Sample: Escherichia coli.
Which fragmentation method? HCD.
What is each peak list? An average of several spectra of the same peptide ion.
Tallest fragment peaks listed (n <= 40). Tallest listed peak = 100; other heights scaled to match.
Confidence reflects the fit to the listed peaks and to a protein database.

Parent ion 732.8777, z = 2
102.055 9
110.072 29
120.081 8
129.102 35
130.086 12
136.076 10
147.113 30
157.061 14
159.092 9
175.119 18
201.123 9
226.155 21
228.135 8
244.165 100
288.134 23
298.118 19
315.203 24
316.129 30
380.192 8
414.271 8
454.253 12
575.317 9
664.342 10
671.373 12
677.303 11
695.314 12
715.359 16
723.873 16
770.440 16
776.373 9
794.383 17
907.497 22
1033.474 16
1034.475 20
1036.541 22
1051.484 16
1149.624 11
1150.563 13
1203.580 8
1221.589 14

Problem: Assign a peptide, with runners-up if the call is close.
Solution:
- EWIEHVQEVAPK, very strong

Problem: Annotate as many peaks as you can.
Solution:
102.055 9 a1
110.072 29 immonium H
120.081 8 none
129.102 35 y1-H2O
130.086 12 y1-NH3
136.076 10 none
147.113 30 y1
157.061 14 none
159.092 9 immonium W
175.119 18 none
201.123 9 none
226.155 21 y2-H2O
228.135 8 int(VQ)
244.165 100 y2
288.134 23 a2
298.118 19 b2-H2O
315.203 24 y3
316.129 30 b2
380.192 8 int(IEH)
414.271 8 y4
454.253 12 y8++
575.317 9 y10++
664.342 10 none
671.373 12 y6
677.303 11 b5-H2O
695.314 12 b5
715.359 16 none
723.873 16 precursor-H2O++
770.440 16 y7
776.373 9 b6-H2O
794.383 17 b6
907.497 22 y8
1033.474 16 b8-H2O
1034.475 20 b8-H2O isotope
1036.541 22 y9
1051.484 16 b8
1149.624 11 y10
1150.563 13 b9
1203.580 8 b10-H2O
1221.589 14 b10

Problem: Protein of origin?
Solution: Cytoplasmic alpha-amylase (amyA, P26612), residues 247 to 258.

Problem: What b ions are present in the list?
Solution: b2, b5, b6, b8, b9 and b10.

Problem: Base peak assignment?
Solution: At m/z 244.165 the ion is y2, which denotes the last 2 residues (PK), charge 1+.

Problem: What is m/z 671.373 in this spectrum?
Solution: The ion at m/z 671.373 is y6, corresponding to the last 6 residues (QEVAPK), charge 1+.